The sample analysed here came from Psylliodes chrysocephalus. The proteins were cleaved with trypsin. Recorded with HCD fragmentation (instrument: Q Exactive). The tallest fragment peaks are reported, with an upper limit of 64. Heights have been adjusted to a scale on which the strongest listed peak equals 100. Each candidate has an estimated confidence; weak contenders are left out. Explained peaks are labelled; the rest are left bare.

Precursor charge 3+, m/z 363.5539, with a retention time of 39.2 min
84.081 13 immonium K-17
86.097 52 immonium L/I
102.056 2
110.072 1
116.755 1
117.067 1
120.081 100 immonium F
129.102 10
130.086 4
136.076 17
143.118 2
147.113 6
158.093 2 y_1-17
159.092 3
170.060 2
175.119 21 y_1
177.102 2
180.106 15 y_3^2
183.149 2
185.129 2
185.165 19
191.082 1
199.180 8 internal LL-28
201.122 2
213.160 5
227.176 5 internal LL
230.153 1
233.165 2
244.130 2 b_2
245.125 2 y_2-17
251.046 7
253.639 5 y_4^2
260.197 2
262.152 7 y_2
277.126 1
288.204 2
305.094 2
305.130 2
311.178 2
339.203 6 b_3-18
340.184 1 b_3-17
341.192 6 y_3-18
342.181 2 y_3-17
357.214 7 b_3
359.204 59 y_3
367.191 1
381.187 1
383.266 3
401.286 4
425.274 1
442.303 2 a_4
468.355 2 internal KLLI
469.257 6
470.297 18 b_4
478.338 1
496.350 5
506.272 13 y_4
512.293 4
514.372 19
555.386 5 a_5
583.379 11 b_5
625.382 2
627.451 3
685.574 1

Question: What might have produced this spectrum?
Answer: DKLLIFPSR
Estimated confidence: 0.99

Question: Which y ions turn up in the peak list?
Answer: y1, y2, y3 and y4.

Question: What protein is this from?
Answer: V-type proton ATPase subunit D (PSYICH_LOCUS3990, A0A9P0G544), residues 5 to 13.

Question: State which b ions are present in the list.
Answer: b2, b3, b4 and b5.

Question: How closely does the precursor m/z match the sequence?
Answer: Theoretical m/z = 363.5536, thus error = +0.8 ppm.